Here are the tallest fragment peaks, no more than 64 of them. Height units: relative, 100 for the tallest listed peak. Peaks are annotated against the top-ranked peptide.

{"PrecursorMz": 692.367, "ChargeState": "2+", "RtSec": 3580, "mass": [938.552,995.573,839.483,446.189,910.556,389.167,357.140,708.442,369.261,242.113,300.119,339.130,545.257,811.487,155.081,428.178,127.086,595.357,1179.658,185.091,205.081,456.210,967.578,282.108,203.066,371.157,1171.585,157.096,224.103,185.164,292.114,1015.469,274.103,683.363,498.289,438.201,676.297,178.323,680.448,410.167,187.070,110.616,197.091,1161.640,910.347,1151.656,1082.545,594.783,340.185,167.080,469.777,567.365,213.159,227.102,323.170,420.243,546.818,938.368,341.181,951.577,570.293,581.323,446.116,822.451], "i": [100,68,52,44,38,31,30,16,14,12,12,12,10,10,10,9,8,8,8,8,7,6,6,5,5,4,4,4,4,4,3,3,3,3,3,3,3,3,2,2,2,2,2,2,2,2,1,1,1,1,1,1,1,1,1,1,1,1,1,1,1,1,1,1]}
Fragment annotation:
internal GP-CO: 127.086
internal GP: 155.081
internal VG: 157.096
internal PS-H2O: 167.080
internal PS: 185.091
a(2): 185.164
y(2)-H2O: 187.070
internal SD: 203.066
y(2): 205.081
b(2): 213.159
internal GPS-H2O: 224.103
internal PE: 227.102
internal GPS: 242.113
y(3)-H2O: 274.103
internal PSD-H2O: 282.108
y(3): 292.114
internal PSD: 300.119
internal PEL: 340.185
internal VGPS: 341.181
internal GPSD: 357.140
b(3): 369.261
y(4)-H2O: 371.157
y(4): 389.167
b(7) 2+: 420.243
y(5)-H2O: 428.178
y(5): 446.189
b(8) 2+: 469.777
b(9) 2+: 498.289
y(6): 545.257
b(10) 2+: 546.818
a(5): 567.365
internal PELMV: 570.293
b(11)-H2O 2+: 581.323
b(5): 595.357
y(7): 676.297
a(6): 680.448
p-H2O 2+: 683.363
b(6): 708.442
a(7): 811.487
b(7)-NH3: 822.451
b(7): 839.483
a(8): 910.556
b(8): 938.552
a(9): 967.578
b(9): 995.573
y(10): 1015.469
a(11): 1151.656
b(11)-H2O: 1161.640
y(11): 1171.585
b(11): 1179.658
Match: LVRPELMVGPSDA - 99%
Mods: none
Molecular formula: C60H102N16O19S
Share of listed intensity explained: 94%
Bond coverage: 9 of 12
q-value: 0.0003
Protein: fumarate hydratase (FGENESH: predicted gene_5.217, A0A0K3CHZ0)

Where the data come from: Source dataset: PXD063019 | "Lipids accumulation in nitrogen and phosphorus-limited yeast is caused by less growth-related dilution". The study covers Yarrowia lipolytica and Rhodotorula toruloides. Sample details: strain: IFO0880; material: cells; method: label-free data-dependent acquisition, Orbitrap Fusion Lumos. Cleaved with trypsin. The method of fragmentation was HCD.